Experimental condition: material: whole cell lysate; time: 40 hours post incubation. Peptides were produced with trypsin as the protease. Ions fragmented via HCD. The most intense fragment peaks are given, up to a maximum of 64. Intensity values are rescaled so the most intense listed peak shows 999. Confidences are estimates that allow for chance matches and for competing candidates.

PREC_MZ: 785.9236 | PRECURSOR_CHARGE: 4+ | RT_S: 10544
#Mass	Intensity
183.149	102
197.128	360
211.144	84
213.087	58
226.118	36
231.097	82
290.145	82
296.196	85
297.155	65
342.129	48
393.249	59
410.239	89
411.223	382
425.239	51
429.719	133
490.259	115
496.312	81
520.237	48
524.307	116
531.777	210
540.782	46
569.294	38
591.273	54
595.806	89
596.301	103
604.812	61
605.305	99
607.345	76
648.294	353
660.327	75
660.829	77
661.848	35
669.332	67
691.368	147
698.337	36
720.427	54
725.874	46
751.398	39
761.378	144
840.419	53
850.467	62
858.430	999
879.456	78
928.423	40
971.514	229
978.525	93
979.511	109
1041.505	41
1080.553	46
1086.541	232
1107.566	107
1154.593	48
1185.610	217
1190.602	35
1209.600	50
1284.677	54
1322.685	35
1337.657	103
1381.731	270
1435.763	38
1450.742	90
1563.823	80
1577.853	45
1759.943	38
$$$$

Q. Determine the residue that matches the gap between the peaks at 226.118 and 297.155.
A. Spacing 71.037 -> alanine (A), residue mass 71.037.

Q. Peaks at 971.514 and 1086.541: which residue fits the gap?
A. That is a gap of 115.027, so it matches aspartate (D) (residue mass 115.027).

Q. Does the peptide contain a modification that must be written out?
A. No, there is none to report.

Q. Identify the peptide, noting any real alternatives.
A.
  GAPAIKPEDVETELIPVPVVDLPLGATEDR	very strong

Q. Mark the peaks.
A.
  858.430 y8
  411.223 internal-PVVD
  197.128 internal-PV
  648.294 y6
  1381.731 y13
  1086.541 y10
  971.514 y9
  1185.610 y11
  691.368 y13 2+
  761.378 y7
  429.719 y8 2+
  524.307 internal-PVVDL
  1107.566 b11
  1337.657 b13
  596.301 b12-NH3 2+
  183.149 internal-IP-CO
  978.525 b10
  1450.742 b14
  595.806 b12-H2O 2+
  410.239 b5
  296.196 internal-VPV
  211.144 internal-IP
  290.145 y2
  231.097 internal-ET
  1563.823 b15
  879.456 b9
  660.829 b13-H2O 2+ isotope
  607.345 internal-PVPVVD
  660.327 b13-H2O 2+
  669.332 b13 2+
  297.155 b4
  604.812 b12 2+
  393.249 internal-PVPV
  213.087 internal-ET-H2O
  1284.677 y12
  591.273 y5
  840.419 y8-H2O
  425.239 internal-VDLP
  520.237 y4
  342.129 internal-PED
  725.874 b14 2+
  1577.853 y15
  1759.943 b17
  569.294 internal-PLGATE
  226.118 b3
  1190.602 b12-H2O

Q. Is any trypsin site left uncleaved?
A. The peptide contains none.

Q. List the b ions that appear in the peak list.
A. b3, b4, b5, b9, b10, b11, b12, b13, b14, b15 and b17.